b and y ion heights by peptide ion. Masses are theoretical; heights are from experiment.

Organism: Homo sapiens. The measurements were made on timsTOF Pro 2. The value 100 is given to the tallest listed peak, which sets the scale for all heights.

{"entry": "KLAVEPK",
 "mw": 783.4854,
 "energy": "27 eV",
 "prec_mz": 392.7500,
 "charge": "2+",
 "mz": [147.11, 242.19, 244.17, 313.22, 373.21, 412.29, 472.28, 541.33, 543.31, 638.39, 656.40],
 "intensity": [100, 15, 93, 84, 15, 15, 44, 55, 64, 18, 37],
 "assignment": ["y1", "b2", "y2", "b3", "y3", "b4", "y4", "b5", "y5", "b6", "y6"]}

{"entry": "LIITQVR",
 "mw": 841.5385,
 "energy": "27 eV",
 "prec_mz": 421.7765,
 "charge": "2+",
 "mz": [274.19, 340.26, 402.25, 503.29, 616.38, 729.46],
 "intensity": [5, 12, 13, 48, 100, 10],
 "assignment": ["y2", "b3", "y3", "y4", "y5", "y6"]}

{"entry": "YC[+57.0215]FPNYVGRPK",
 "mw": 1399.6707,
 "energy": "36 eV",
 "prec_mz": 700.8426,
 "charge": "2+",
 "mz": [324.10, 457.29, 471.17, 556.36, 719.42, 833.46, 930.52, 1077.58, 1157.52],
 "intensity": [80, 52, 15, 100, 63, 18, 91, 32, 38],
 "assignment": ["b2", "y4", "b3", "y5", "y6", "y7", "y8", "y9", "b9"]}

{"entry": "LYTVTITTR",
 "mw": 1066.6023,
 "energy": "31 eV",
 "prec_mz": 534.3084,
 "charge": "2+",
 "mz": [276.17, 277.15, 377.21, 378.20, 477.27, 490.30, 591.35, 690.41, 691.40, 791.46, 792.45, 954.53],
 "intensity": [36, 26, 42, 9, 15, 59, 100, 33, 33, 72, 33, 52],
 "assignment": ["y2", "b2", "y3", "b3", "b4", "y4", "y5", "y6", "b6", "y7", "b7", "y8"]}

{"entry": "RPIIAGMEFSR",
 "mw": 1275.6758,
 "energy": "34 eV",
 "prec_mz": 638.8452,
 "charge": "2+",
 "mz": [254.16, 409.22, 538.26, 551.37, 739.43, 797.36, 868.47, 910.45, 1015.54, 1023.53, 1102.57, 1120.58],
 "intensity": [20, 74, 20, 37, 59, 100, 83, 19, 26, 24, 85, 39],
 "assignment": ["b2", "y3", "y4", "b5", "b7", "y7", "b8", "y8", "b9", "y9", "b10", "y10"]}

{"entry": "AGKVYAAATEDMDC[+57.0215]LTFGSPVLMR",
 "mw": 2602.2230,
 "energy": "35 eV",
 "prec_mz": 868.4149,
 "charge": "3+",
 "mz": [306.16, 308.19, 351.70, 356.23, 419.24, 453.75, 481.75, 504.27, 518.31, 519.29, 539.26, 560.81, 590.33, 615.36, 640.83, 661.37, 662.30, 702.40, 732.40, 742.31, 759.42, 798.86, 849.38, 906.49, 922.91, 951.42, 962.49, 1007.53, 1077.52, 1120.62, 1208.56, 1323.59, 1483.62, 1596.70, 1697.75],
 "intensity": [36, 37, 57, 37, 17, 35, 56, 26, 29, 30, 41, 38, 8, 54, 39, 53, 19, 49, 30, 8, 85, 29, 61, 58, 17, 8, 26, 100, 43, 10, 8, 25, 19, 20, 8],
 "assignment": ["y2", "y5++", "y6++", "b4", "y3", "y8++", "b10++", "y9++", "y4", "b5", "b11++", "y10++", "b6", "y5", "y11++", "b7", "b13++", "y6", "b8", "b14++", "y7", "b15++", "b16++", "y8", "b17++", "b18++", "b10", "y9", "b11", "y10", "b12", "b13", "b14", "b15", "b16"]}

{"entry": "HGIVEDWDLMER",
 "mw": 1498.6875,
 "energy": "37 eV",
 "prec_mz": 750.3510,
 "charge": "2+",
 "mz": [304.16, 308.17, 407.24, 536.28, 548.29, 651.31, 663.31, 849.39, 952.42, 964.42, 1093.46, 1192.53, 1305.61, 1362.64],
 "intensity": [54, 24, 70, 54, 100, 90, 15, 57, 60, 39, 13, 77, 43, 42],
 "assignment": ["y2", "b3", "b4", "b5", "y4", "b6", "y5", "y6", "b8", "y7", "y8", "y9", "y10", "y11"]}

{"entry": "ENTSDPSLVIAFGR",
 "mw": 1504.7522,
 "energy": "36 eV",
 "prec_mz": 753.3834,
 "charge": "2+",
 "mz": [450.25, 547.20, 563.33, 662.40, 775.48, 959.57, 1074.59, 1161.63],
 "intensity": [39, 100, 41, 19, 54, 17, 17, 97],
 "assignment": ["y4", "b5", "y5", "y6", "y7", "y9", "y10", "y11"]}

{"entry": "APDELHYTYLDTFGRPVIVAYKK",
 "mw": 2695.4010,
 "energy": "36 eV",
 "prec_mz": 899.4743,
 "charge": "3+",
 "mz": [275.21, 413.17, 509.31, 526.25, 663.31, 689.91, 826.37, 936.02, 1017.56, 1086.09, 1130.08, 1142.63, 1211.61, 1275.66, 1318.59],
 "intensity": [75, 14, 63, 34, 53, 51, 51, 15, 27, 79, 100, 56, 53, 29, 36],
 "assignment": ["y2", "b4", "y4", "b5", "b6", "y12++", "b7", "y16++", "y17++", "y18++", "b20++", "y19++", "b21++", "b22++", "b11"]}